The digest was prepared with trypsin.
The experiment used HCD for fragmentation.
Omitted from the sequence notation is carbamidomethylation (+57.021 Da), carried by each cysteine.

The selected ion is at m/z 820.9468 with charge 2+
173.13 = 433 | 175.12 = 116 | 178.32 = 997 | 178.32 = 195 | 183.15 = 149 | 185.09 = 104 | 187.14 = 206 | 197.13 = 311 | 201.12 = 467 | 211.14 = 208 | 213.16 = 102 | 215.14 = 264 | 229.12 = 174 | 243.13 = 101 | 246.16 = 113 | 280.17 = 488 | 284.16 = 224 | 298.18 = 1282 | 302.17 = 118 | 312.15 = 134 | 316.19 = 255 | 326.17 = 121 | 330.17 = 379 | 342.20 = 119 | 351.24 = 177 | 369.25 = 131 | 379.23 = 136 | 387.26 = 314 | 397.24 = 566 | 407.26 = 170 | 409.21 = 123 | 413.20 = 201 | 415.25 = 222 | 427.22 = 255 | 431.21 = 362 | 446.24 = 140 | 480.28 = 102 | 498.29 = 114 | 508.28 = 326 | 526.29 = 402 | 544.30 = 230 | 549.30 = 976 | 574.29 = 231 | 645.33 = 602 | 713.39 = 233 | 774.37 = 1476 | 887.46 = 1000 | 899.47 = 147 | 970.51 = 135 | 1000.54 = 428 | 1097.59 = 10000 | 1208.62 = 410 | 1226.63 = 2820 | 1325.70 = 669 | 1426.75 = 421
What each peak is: 175.12 y1; 246.16 y2; 446.24 y4; 574.29 y5; 645.33 y6; 774.37 y7; 887.46 y8; 1000.54 y9; 1097.59 y10; 549.30 y10^2; 1226.63 y11; 1325.70 y12; 1426.75 y13; 215.14 b2; 316.19 b3; 415.25 b4; 544.30 b5; 1208.62 y11-18; 197.13 b2-18; 298.18 b3-18; 397.24 b4-18; 526.29 b5-18; 187.14 a2; 387.26 a4; 173.13 int(TV-28); 183.15 int(PL-28); 201.12 int(TV); 211.14 int(PL); 229.12 int(VE); 243.13 int(IE); 284.16 int(TTV-18); 302.17 int(TTV); 312.15 int(TVE-18); 326.17 int(VEP); 330.17 int(TVE); 427.22 int(TVEP); 431.21 int(TTVE)
Sequences that fit:
* LTTVEPLIEAQEAAR [confident]
PTMs: none | Theoretical neutral mass: 1639.8781 Da | Explained intensity: 87% | Backbone bonds with an ion: 12 of 14 | Order not fixed by the main ion series: L1-T2, E12-A13